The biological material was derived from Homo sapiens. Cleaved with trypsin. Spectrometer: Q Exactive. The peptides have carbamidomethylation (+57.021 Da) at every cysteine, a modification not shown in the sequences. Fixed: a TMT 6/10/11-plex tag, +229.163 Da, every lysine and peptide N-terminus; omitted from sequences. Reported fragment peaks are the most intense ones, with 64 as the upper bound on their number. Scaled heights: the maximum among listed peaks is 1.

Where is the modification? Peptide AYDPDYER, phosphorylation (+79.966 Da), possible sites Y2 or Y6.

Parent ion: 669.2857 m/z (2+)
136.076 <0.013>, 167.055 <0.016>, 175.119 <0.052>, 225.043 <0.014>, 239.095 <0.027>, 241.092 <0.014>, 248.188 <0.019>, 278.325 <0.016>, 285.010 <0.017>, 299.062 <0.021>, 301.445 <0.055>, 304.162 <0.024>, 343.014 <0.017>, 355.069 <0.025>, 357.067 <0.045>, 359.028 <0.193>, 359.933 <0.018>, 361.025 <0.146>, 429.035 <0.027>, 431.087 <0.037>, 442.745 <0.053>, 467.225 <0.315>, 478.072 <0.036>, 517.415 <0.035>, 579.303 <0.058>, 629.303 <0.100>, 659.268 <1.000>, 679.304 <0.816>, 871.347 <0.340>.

Localized to Y2: AY[+79.9663]DPDYER. b3+ at 659.268, y5+ at 679.304 and b5+ at 871.347 can be explained by Y2 but not by Y6.

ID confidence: probable, 95%
Ions assigned:
- 659.27: b3+
- 679.30: y5+
- 871.35: b5+
- 467.23: y3+
- 175.12: y1+
- 304.16: y2+
- 136.08: imm(Y)